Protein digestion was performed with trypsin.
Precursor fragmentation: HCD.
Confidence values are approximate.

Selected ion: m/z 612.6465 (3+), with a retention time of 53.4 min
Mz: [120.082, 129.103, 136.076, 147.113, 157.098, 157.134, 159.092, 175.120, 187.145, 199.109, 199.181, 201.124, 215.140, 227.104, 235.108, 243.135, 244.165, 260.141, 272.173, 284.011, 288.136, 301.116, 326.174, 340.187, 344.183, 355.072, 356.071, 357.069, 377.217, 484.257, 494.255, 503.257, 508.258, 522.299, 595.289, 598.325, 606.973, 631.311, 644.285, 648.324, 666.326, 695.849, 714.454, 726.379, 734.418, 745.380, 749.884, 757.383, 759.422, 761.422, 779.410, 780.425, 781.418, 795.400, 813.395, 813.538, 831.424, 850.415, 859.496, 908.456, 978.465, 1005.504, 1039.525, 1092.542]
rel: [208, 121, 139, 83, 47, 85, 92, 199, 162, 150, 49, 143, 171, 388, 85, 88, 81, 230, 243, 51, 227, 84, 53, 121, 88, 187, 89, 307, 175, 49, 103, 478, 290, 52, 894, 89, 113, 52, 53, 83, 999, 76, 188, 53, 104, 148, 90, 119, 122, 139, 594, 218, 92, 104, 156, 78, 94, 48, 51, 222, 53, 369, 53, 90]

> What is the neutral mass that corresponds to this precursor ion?
1834.918 Da, obtained as 3 × (m/z − 1.00728).

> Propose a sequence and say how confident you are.
TWTLELSPELASMTTR
Match probability: 99%

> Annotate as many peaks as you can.
175.120 -> y1, 377.217 -> y3, 508.258 -> y4, 595.289 -> y5, 666.326 -> y6, 779.410 -> y7, 908.456 -> y8, 1005.504 -> y9, 503.257 -> y9^2, 1092.542 -> y10, 288.136 -> b2, 631.311 -> b5, 831.424 -> b7, 494.255 -> y9-18^2, 484.257 -> b4-18, 726.379 -> b6-18, 260.141 -> a2, 606.973 -> prec-17^3, 187.145 -> int(TL-28), 199.109 -> int(PE-28), 201.124 -> int(LS), 215.140 -> int(TL), 227.104 -> int(PE), 243.135 -> int(LE), 326.174 -> int(TLE-18), 340.187 -> int(PEL), 344.183 -> int(TLE), 159.092 -> imm W

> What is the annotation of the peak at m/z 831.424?
The peak at m/z 831.424 comes from b7, that is, the first 7 residues (TWTLELS), charge 1+.